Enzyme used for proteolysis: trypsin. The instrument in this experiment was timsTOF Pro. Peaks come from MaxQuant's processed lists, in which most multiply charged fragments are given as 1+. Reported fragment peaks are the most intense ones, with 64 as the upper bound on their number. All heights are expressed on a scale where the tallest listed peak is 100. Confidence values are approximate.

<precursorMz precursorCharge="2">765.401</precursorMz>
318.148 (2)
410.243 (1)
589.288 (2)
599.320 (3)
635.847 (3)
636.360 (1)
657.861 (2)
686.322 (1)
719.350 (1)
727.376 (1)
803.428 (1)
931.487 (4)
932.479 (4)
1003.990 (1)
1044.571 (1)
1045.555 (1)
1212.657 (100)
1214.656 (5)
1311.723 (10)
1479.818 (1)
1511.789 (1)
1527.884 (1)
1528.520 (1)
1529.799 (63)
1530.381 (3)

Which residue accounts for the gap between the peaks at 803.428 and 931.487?
The gap equals 128.059 and corresponds to glutamine (Q), which has a residue mass of 128.059.

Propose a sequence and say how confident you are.
* SMVPALQK[+86.0368]ELDGR (90%)

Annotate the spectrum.
589.288 y_5 | 803.428 y_6 | 931.487 y_7 | 1044.571 y_8 | 1212.657 y_10 | 1311.723 y_11 | 318.148 b_3 | 599.320 b_6 | 727.376 b_7 | 1529.799 prec

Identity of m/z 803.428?
m/z 803.428 is labelled y_6, which refers to the last 6 residues (KELDGR), charge 1+.

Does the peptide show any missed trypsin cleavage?
Count: 0.

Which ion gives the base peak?
It is y_10 at m/z 1212.657: the last 10 residues (PALQKELDGR), charge 1+.

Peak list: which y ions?
y5, y6, y7, y8, y10 and y11.